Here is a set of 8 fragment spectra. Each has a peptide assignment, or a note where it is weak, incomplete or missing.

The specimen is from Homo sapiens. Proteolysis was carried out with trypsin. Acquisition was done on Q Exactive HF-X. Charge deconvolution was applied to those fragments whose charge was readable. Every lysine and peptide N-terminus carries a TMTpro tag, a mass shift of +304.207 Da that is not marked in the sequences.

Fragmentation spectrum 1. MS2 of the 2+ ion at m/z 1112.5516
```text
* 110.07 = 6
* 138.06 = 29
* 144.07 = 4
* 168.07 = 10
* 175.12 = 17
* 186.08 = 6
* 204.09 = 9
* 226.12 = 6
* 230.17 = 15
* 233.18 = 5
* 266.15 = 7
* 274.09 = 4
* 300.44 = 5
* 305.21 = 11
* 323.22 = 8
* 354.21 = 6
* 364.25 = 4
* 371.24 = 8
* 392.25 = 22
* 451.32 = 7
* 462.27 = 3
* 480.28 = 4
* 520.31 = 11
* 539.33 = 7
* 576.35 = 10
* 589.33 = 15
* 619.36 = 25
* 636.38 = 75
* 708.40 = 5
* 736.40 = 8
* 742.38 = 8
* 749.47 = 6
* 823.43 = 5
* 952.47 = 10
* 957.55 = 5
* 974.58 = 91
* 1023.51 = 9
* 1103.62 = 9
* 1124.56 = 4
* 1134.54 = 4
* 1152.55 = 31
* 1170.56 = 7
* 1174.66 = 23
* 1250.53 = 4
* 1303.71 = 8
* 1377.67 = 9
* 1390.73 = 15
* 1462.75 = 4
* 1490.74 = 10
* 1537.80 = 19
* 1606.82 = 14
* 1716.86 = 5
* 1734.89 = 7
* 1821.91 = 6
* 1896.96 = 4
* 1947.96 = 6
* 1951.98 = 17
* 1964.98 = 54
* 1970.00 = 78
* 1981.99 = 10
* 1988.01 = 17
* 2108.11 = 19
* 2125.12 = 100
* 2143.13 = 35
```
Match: SQS(ph)FSEAEPQLPPAPVR
Assignment confidence: 99%
Other possibilities: none in contention
Fragment annotation: 175.12 y1+, 226.12 internal PQ, 266.15 internal PPA, 305.21 whole tag, 354.21 y3-NH3+, 364.25 a1+, 371.24 y3+, 392.25 b1+, 462.27 internal PPAPV, 520.31 b2+, 539.33 y5+, 589.33 b3-H3PO4+, 619.36 y6-NH3+, 636.38 y6+, 736.40 b4-H3PO4+, 749.47 y7+, 823.43 b5-H3PO4+, 952.47 b6-H3PO4+, 957.55 y9-NH3+, 974.58 y9+, 1023.51 b7-H3PO4+, 1103.62 y10+, 1152.55 b8-H3PO4+, 1174.66 y11+, 1250.53 b8+, 1303.71 y12+, 1377.67 b10-H3PO4+, 1390.73 y13+, 1490.74 b11-H3PO4+, 1537.80 y14+, 1606.82 y15-H3PO4+, 1734.89 y16-H3PO4+

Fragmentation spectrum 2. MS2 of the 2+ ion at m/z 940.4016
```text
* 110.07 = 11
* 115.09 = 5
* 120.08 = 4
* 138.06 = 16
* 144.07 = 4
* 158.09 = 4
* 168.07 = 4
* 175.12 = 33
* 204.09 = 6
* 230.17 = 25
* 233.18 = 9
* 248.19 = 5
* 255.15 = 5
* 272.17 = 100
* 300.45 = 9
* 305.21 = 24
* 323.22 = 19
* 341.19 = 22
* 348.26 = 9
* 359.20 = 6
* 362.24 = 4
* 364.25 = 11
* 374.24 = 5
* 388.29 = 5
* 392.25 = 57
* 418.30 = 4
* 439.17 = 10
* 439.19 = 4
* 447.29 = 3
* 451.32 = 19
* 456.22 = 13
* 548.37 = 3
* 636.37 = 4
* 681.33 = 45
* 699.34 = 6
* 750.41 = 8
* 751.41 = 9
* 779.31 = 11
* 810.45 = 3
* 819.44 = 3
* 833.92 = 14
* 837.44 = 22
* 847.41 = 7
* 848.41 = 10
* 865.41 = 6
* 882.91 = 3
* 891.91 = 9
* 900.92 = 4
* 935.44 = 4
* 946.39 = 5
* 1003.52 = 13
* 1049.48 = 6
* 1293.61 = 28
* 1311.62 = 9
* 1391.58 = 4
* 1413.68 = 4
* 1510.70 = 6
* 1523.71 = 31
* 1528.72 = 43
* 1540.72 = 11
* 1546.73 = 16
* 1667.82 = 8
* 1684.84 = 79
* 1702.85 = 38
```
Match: SPFNSPS(ph)PQDS(ph)PR
Assignment confidence: 70%
Other possibilities: SPFNS(ph)PSPQDS(ph)PR, 30%
Fragment annotation (best match): 120.08 immonium F, 158.09 y1-NH3+, 175.12 y1+, 255.15 y2-NH3+, 272.17 y2+, 305.21 whole tag, 341.19 y3-H3PO4+, 364.25 a1+, 392.25 b1+, 439.17 y3+, 456.22 y4-H3PO4+, 636.37 b3+, 681.33 y6-H3PO4+, 750.41 b4+, 779.31 y6+, 819.44 b5-H2O+, 837.44 b5+, 1003.52 b7-H3PO4+

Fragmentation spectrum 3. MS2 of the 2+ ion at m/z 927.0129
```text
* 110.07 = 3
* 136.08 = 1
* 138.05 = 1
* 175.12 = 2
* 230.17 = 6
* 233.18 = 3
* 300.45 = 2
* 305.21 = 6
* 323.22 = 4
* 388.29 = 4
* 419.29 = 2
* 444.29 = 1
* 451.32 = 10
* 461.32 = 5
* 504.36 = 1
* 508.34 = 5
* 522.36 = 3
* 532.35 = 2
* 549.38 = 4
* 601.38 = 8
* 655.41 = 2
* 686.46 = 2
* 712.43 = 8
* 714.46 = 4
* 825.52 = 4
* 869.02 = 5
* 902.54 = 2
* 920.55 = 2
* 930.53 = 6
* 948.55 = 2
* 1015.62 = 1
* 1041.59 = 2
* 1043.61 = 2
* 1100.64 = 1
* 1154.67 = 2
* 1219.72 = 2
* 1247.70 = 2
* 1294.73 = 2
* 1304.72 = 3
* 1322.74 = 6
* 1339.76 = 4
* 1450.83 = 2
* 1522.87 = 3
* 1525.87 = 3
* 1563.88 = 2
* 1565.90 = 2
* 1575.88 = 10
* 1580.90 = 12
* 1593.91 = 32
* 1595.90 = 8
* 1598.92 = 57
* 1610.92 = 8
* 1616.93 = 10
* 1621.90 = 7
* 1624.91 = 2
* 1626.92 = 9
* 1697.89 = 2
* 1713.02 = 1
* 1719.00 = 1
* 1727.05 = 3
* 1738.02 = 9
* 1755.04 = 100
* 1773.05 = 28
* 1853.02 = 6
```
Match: RAS(ph)LSEIGFGK
Assignment confidence: 99%
Other possibilities: none in contention
Fragment annotation: 305.21 whole tag, 451.32 y1+, 461.32 b1+, 504.36 a2+, 508.34 y2+, 532.35 b2+, 601.38 b3-H3PO4+, 655.41 y3+, 712.43 y4+, 714.46 b4-H3PO4+, 825.52 y5+, 930.53 b6-H3PO4+, 1041.59 y7+, 1043.61 b7-H3PO4+, 1100.64 b8-H3PO4+, 1154.67 y8+, 1247.70 b9-H3PO4+, 1294.73 y10-H3PO4+, 1304.72 b10-H3PO4+, 1853.02 parent+

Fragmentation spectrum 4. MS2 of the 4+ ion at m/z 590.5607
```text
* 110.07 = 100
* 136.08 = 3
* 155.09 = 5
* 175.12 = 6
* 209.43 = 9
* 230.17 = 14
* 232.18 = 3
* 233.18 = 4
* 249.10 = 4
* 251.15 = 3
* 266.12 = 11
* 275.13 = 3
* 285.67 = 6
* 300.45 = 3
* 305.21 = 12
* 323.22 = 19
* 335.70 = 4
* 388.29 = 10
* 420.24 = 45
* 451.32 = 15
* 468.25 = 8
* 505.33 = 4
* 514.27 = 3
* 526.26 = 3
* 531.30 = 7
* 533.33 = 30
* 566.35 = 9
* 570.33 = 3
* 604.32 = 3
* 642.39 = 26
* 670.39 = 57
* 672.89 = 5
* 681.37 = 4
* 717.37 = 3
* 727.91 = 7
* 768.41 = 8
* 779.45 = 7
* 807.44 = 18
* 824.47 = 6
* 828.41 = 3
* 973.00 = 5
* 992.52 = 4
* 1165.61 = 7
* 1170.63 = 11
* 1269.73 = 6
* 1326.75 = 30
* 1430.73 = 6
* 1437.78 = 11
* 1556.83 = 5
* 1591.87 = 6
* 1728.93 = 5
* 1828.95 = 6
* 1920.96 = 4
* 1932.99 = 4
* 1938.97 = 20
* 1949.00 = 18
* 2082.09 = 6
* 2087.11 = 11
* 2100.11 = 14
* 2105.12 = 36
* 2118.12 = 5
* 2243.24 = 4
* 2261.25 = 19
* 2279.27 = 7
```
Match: DLHHQGS(ph)KSDDK
Assignment confidence: 95%
Other possibilities: none in contention
Fragment annotation: 110.07 immonium H, 251.15 internal LH, 266.12 internal HQ, 275.13 internal HH, 305.21 whole tag, 335.70 b3++, 420.24 b1+, 451.32 y1+, 468.25 b5++, 505.33 a2+, 533.33 b2+, 566.35 y2+, 642.39 a3+, 670.39 b3+, 681.37 y3+, 727.91 y8-H3PO4++, 768.41 y4+, 779.45 a4+, 807.44 b4+, 992.52 b6+, 1269.73 y6-H3PO4+, 1326.75 y7-H3PO4+, 1591.87 y9-H3PO4+, 1728.93 y10-H3PO4+

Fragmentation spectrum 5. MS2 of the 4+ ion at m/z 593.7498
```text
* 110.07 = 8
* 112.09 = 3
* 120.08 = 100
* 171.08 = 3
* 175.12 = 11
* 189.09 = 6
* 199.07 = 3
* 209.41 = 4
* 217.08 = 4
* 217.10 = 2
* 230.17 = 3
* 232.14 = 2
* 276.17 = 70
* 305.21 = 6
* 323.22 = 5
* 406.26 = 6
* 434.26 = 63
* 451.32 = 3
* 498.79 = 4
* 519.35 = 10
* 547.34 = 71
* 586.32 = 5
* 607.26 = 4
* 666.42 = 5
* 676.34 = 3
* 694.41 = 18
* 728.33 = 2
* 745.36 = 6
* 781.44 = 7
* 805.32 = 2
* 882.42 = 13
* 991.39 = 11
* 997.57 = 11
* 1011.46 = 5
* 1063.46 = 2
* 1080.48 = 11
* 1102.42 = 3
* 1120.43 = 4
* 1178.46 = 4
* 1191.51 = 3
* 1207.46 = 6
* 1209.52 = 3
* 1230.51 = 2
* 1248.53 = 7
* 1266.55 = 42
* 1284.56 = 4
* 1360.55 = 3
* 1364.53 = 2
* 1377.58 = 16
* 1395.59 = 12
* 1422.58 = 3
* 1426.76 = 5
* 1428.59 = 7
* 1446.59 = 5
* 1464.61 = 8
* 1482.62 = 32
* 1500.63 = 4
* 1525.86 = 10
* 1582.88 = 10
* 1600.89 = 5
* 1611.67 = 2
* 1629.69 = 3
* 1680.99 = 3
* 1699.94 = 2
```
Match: ELFSEGES(ph)EHS(ph)ERDTR
Assignment confidence: 95%
Other possibilities: none in contention
Fragment annotation: 110.07 immonium H, 112.09 immonium R-NH3, 120.08 immonium F, 175.12 y1+, 189.09 internal SE-CO, 199.07 internal SE-H2O, 217.08 internal SE, 276.17 y2+, 305.21 whole tag, 406.26 a1+, 434.26 b1+, 519.35 a2+, 547.34 b2+, 666.42 a3+, 676.34 y5+, 694.41 b3+, 745.36 y6-H3PO4+, 781.44 b4+, 882.42 y7-H3PO4+, 1011.46 y8-H3PO4+, 1178.46 y9-H3PO4+, 1364.53 y11-H3PO4+

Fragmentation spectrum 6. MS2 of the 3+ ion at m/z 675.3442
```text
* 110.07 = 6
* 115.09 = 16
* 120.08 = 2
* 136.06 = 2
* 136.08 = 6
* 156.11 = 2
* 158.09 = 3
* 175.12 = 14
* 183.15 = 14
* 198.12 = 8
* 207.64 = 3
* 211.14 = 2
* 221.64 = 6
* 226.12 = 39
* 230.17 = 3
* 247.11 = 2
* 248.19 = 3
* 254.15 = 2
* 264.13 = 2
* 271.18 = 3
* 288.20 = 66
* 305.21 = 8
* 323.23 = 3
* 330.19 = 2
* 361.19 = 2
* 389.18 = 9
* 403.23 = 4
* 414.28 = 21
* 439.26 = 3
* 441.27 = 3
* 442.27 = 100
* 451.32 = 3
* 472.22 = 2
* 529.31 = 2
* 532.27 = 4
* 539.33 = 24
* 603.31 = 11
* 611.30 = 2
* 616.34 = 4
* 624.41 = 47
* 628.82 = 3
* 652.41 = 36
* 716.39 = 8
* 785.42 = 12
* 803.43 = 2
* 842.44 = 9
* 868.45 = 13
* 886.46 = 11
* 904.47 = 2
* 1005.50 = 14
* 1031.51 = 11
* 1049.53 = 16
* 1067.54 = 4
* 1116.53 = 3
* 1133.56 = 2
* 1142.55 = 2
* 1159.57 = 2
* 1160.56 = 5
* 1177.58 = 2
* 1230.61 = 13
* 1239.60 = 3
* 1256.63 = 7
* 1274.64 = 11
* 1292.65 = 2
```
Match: HPLPQYT(ph)SLAEDLR
Assignment confidence: 60%
Other possibilities: HPLPQYTS(ph)LAEDLR, 35%
Fragment annotation (best match): 110.07 immonium H, 136.08 immonium Y, 158.09 y1-NH3+, 175.12 y1+, 183.15 internal PL-CO, 198.12 internal PQ-CO, 211.14 internal PL, 221.64 b1++, 226.12 internal PQ, 271.18 y2-NH3+, 288.20 y2+, 305.21 whole tag, 389.18 internal PQY, 403.23 y3+, 414.28 a1+, 439.26 b5++, 442.27 b1+, 532.27 y4+, 539.33 b2+, 603.31 y5+, 611.30 b7++, 624.41 a3+, 652.41 b3+, 716.39 y6+, 785.42 y7-H2O+, 803.43 y7+, 886.46 y8-H3PO4+, 1049.53 y9-H3PO4+, 1177.58 y10-H3PO4+, 1274.64 y11-H3PO4+

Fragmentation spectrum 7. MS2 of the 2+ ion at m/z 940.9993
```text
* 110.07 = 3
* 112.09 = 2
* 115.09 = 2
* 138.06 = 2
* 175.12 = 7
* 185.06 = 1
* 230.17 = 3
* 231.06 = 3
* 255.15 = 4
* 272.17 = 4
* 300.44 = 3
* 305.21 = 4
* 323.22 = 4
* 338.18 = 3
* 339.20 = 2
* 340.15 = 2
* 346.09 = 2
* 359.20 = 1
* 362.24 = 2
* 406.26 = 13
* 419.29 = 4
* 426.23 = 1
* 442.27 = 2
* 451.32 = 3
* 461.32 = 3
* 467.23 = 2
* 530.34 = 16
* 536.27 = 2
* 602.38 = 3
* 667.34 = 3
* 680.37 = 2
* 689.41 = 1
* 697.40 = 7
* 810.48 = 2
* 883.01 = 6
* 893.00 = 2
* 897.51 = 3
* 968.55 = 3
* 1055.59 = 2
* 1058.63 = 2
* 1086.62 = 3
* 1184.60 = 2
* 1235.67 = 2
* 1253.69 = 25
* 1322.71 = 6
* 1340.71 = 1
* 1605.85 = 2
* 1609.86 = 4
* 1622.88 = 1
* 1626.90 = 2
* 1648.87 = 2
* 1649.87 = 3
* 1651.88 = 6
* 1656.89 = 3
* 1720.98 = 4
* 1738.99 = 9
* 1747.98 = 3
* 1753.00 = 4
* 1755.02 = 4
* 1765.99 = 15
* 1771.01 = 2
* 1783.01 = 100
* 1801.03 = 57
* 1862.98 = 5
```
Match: RS(ph)PTSSAIPLQSPR
Assignment confidence: 99%
Other possibilities: none in contention
Fragment annotation: 112.09 immonium R-NH3, 175.12 y1+, 255.15 y2-NH3+, 272.17 y2+, 305.21 whole tag, 339.20 internal PLQ, 359.20 y3+, 426.23 internal PLQS, 461.32 b1+, 530.34 b2-H3PO4+, 680.37 y6-NH3+, 697.40 y6+, 810.48 y7+, 968.55 y9+, 1055.59 y10+, 1086.62 b8-H3PO4+, 1184.60 b8+, 1235.67 y12-H2O+, 1253.69 y12+, 1322.71 y13-H3PO4+

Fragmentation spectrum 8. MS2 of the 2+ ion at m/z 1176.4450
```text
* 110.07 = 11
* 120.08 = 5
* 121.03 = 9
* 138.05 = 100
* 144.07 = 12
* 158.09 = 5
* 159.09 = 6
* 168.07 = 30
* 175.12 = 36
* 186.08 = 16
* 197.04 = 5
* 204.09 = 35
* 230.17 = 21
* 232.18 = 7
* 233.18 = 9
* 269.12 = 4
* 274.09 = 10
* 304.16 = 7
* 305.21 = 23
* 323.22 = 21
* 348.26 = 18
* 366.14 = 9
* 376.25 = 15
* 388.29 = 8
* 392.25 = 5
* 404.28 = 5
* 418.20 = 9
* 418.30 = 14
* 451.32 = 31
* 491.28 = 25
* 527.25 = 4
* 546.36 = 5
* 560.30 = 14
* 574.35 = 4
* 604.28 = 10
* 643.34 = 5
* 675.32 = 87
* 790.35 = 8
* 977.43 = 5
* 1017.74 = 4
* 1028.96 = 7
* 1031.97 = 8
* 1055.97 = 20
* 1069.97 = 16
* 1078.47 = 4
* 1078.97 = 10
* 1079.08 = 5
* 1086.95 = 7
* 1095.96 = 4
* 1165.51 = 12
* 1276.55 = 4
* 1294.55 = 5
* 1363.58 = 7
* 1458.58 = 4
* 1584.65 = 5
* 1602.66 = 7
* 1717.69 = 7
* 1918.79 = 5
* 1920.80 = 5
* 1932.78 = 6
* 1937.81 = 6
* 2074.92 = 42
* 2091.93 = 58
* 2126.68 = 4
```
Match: ADS(ph)M(ox)SSES(ph)TWDAWNER
Assignment confidence: 30%
Other possibilities: ADS(ph)M(ox)S(ph)SESTWDAWNER, 25%; ADS(ph)M(ox)SS(ph)ESTWDAWNER, 25%; ADS(ph)M(ox)SSEST(ph)WDAWNER, 10%
Fragment annotation (best match): 158.09 y1-NH3+, 159.09 immonium W, 175.12 y1+, 304.16 y2+, 305.21 whole tag, 348.26 a1+, 376.25 b1+, 418.20 y3+, 491.28 b2+, 560.30 b3-H3PO4+, 604.28 y4+, 675.32 y5+, 790.35 y6+